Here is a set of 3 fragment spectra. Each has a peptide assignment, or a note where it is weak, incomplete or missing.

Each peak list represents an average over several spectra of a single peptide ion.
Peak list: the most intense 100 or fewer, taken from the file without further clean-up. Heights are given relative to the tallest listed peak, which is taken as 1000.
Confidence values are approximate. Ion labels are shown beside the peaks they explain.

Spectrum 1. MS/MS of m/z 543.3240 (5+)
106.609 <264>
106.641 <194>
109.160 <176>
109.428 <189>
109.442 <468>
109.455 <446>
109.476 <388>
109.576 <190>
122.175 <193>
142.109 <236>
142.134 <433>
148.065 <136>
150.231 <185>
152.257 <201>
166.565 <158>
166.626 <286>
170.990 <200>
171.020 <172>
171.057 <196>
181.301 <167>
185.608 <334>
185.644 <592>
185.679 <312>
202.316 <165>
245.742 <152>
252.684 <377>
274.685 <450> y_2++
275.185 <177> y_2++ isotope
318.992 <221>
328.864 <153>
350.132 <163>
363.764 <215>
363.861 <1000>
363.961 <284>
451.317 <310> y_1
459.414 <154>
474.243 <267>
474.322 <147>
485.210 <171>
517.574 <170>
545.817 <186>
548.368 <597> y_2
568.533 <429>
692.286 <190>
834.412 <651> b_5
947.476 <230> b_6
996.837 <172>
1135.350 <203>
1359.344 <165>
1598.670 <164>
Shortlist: {"[+304.2054]-GGWDNLLAIIPGGSSVPLIPK[+304.2054]": "uncertain"}

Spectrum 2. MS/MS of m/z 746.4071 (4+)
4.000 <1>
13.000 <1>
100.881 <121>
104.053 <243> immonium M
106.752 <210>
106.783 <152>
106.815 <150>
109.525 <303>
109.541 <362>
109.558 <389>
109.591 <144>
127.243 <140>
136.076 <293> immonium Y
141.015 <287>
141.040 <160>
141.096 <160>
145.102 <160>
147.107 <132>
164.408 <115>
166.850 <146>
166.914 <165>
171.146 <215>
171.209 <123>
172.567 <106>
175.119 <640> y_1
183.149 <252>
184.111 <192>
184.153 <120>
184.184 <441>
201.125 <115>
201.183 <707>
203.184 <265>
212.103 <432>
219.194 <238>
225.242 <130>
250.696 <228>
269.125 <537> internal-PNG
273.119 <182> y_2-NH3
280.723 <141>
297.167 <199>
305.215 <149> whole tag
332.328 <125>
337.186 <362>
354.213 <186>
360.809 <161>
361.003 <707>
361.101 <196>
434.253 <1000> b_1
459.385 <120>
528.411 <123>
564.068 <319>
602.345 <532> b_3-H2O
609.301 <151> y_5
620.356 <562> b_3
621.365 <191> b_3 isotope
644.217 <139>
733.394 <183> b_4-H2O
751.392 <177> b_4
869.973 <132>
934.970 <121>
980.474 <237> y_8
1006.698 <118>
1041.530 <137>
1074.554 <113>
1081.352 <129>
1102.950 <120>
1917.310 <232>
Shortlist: {"[+304.2054]-EVSMPNGLLPLK[+304.2054]DIEEVGYDR": "probable"}

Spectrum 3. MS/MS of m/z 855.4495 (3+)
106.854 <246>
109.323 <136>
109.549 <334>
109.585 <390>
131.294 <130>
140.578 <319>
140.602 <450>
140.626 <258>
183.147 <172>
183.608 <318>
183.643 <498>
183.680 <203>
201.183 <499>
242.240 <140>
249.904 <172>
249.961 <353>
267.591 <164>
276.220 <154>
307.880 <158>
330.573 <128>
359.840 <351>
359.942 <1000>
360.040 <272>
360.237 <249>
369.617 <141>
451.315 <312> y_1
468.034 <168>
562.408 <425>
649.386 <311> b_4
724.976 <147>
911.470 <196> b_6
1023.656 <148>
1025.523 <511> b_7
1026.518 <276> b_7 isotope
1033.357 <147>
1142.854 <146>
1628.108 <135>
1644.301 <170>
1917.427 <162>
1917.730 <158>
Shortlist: {"[+304.2054]-SGSLFDNVLVSDDPEYAK[+304.2054]": "uncertain"}

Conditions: Sample species: Arabidopsis thaliana. Frag. method: HCD.